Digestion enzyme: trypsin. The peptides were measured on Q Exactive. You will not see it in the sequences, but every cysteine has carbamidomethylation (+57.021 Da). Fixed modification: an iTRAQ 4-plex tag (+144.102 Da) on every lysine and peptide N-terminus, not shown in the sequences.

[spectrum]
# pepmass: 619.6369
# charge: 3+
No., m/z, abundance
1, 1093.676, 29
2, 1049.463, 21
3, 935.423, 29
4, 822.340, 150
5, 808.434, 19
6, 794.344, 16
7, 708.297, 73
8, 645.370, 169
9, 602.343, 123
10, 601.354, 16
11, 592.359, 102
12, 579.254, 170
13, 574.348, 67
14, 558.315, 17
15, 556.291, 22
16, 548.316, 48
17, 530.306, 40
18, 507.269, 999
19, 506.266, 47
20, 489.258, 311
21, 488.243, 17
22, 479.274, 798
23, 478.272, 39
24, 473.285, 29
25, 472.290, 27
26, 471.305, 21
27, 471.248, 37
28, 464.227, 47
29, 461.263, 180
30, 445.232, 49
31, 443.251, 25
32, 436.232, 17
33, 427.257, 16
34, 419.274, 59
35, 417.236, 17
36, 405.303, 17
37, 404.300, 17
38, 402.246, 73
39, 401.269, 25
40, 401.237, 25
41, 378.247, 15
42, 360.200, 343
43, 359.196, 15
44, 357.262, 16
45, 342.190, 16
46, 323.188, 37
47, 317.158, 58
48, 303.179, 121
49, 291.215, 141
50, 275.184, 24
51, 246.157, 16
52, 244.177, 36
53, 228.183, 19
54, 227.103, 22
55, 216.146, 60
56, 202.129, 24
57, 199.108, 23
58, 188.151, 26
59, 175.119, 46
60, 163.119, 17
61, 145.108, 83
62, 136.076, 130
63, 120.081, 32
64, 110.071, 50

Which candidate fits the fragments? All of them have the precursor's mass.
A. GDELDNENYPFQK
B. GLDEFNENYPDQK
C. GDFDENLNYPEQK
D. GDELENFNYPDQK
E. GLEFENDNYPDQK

Answer: C
Matched b and y ions by option: 4 for A, 3 for B, 14 for C, 4 for D and 3 for E.

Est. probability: 99%
Explained peaks:
120.081  F immonium
136.076  Y immonium
145.108  tag ion
202.129  b1
291.215  y1
317.158  b2
323.188  y4²⁺
402.246  y2-NH3
419.274  y2
436.232  a3
464.227  b3
530.306  y3-H2O
548.316  y3
579.254  b4
645.370  y4
708.297  b5
794.344  a6
808.434  y5
822.340  b6
935.423  b7
1049.463  b8